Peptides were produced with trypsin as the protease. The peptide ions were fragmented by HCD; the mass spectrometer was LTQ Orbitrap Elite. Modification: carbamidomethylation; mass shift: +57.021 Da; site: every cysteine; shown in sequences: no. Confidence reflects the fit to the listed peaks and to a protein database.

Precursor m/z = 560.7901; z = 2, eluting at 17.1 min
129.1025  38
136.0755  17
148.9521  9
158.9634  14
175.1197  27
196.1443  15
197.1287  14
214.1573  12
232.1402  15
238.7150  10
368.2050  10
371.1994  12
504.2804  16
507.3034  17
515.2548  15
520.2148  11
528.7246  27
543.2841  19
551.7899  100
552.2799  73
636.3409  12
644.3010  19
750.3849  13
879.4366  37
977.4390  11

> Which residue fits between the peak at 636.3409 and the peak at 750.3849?
The two peaks differ by 114.0440; this matches asparagine (N), residue mass 114.0429.

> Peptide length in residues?
9 amino acid residues.

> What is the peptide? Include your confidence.
QLENEFKGR
How sure: very strong

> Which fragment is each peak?
  175.1197 y1
  214.1573 a2
  232.1402 y2
  371.1994 b3
  507.3034 y4
  551.7899 precursor-18(2+)
  552.2799 precursor-17(2+)
  636.3409 y5
  750.3849 y6
  879.4366 y7